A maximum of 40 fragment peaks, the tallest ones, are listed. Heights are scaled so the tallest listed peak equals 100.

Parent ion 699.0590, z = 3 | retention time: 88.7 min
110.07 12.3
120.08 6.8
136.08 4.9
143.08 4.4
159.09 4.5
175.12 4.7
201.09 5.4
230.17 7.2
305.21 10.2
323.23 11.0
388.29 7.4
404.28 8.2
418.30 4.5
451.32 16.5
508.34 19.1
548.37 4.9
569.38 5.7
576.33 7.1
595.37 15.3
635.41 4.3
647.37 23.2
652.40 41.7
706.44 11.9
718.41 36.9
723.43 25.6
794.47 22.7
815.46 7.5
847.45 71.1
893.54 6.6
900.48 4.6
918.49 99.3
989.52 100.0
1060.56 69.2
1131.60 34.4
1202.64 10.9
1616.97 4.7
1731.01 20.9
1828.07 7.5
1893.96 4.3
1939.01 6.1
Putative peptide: (tmtpro)-AAEAAEAAAAAVAAGSGK(tmtpro)
Reliability: 99%
Elemental formula: C77[13C]14H153N21[15N]4O30 | Calculated monoisotopic mass: 2094.1566 Da | Precursor error: -0.7 ppm | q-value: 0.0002 | Protein: Zinc finger TRAF-type-containing protein 1 (Zftraf1, P0DW89) | Species: Rattus norvegicus | Measured neutral mass: 2094.155 Da | Residues the ladder does not order: A1-E3
Peak annotations:
110.07 12.3 [?]
120.08 6.8 [?]
136.08 4.9 [?]
143.08 4.4 [int AA]
159.09 4.5 [?]
175.12 4.7 [?]
201.09 5.4 [int AE]
230.17 7.2 [?]
305.21 10.2 [cleaved tag]
323.23 11.0 [?]
388.29 7.4 [?]
404.28 8.2 [?]
418.30 4.5 [?]
451.32 16.5 [y1]
508.34 19.1 [y2]
548.37 4.9 [?]
569.38 5.7 [?]
576.33 7.1 [b3]
595.37 15.3 [y3]
635.41 4.3 [?]
647.37 23.2 [b4]
652.40 41.7 [y4]
706.44 11.9 [?]
718.41 36.9 [b5]
723.43 25.6 [y5]
794.47 22.7 [y6]
815.46 7.5 [?]
847.45 71.1 [b6]
893.54 6.6 [y7]
900.48 4.6 [b7-H2O]
918.49 99.3 [b7]
989.52 100.0 [b8]
1060.56 69.2 [b9]
1131.60 34.4 [b10]
1202.64 10.9 [b11]
1616.97 4.7 [?]
1731.01 20.9 [?]
1828.07 7.5 [?]
1893.96 4.3 [?]
1939.01 6.1 [?]

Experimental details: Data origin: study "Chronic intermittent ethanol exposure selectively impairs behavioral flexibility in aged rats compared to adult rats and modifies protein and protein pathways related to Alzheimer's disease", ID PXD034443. The material is from Rattus norvegicus. The sample: material: hippocampus; time: young adult (8 weeks old at start); tmt mix: ethanol gavage and water gavage rats; fraction: 3. The enzyme used for digestion was trypsin. The mass spectrometer was Q Exactive HF.